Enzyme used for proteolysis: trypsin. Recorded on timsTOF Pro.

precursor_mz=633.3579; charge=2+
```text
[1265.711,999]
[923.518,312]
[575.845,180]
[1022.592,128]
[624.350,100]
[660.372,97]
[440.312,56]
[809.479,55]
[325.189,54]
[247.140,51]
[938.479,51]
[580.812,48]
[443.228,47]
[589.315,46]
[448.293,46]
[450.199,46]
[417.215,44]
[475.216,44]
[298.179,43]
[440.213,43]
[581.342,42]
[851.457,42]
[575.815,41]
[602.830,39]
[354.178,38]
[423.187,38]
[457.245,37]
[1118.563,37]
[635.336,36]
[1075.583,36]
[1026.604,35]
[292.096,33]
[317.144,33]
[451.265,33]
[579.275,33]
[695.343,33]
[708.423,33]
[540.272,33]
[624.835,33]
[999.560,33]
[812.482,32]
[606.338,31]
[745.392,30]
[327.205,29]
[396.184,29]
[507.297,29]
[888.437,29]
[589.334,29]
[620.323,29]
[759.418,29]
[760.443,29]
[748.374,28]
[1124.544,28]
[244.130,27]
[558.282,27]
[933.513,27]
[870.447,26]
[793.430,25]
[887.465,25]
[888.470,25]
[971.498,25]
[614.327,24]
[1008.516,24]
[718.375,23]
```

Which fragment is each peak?
y6+: 708.423
y7+ +T: 809.479
y8+ +N: 923.518
y9+ +V: 1022.592
y10++ +K: 575.845
b2+ +DK: 244.130
b4+ +VN: 457.245
b5+ +T: 558.282
b3-H2O+: 325.189
b4-NH3+: 440.213
b5-H2O+: 540.272
b8-H2O+: 887.465
b8-NH3+: 888.437
p-H2O++: 624.350
p-NH3++: 624.835
p+: 1265.711
int NTSF: 450.199
b8-H2O+ iso1: 888.470

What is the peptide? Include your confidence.
DKVNTSFITLK, 0.99